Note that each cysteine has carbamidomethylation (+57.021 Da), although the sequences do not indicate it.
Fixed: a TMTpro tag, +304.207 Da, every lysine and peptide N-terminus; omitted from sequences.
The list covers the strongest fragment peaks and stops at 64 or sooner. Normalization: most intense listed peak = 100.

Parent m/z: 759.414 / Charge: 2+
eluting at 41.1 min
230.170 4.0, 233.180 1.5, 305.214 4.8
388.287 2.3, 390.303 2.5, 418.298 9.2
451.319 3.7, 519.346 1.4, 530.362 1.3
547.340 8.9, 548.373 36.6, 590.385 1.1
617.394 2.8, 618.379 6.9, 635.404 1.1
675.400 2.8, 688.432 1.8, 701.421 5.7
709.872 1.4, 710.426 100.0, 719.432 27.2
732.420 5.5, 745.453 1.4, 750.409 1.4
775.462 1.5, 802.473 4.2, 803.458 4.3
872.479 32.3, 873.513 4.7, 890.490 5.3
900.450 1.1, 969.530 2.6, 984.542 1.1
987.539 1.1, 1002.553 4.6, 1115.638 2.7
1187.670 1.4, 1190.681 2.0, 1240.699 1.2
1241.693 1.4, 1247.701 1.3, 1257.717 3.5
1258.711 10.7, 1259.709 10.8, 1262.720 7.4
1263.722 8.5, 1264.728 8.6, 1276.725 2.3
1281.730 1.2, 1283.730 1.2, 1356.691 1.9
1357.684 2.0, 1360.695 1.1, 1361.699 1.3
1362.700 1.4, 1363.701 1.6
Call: LEAGGAS[Phospho]PK 0.99
Modified residues: phosphorylation on S7; Calculated monoisotopic mass: 1516.8148 Da; Matched intensity: 67%; Cleavages seen: 8 of 8; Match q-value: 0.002; Source protein: Uncharacterized protein C6orf47 (C6orf47, O95873); Species: Homo sapiens; Observed mass: 1516.813 Da
Annotated peaks:
305.21: tag ion
390.30: a1+
418.30: b1+
451.32: y1+
519.35: a2+
530.36: y2-H2O+
547.34: b2+
548.37: y2+
590.39: a3+
617.39: y3-H3PO4+
618.38: b3+
675.40: b4+
688.43: y4-H3PO4+
710.43: precursor-H3PO4++
732.42: b5+
745.45: y5-H3PO4+
750.41: precursor-H2O++
775.46: a6+
802.47: y6-H3PO4+
803.46: b6+
872.48: b7-H3PO4+
873.51: y7-H3PO4+
900.45: y6+
969.53: b8-H3PO4+
1002.55: y8-H3PO4+

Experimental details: Species: Homo sapiens. enzyme=trypsin. Instrument: Orbitrap Ascend; fragmentation: HCD.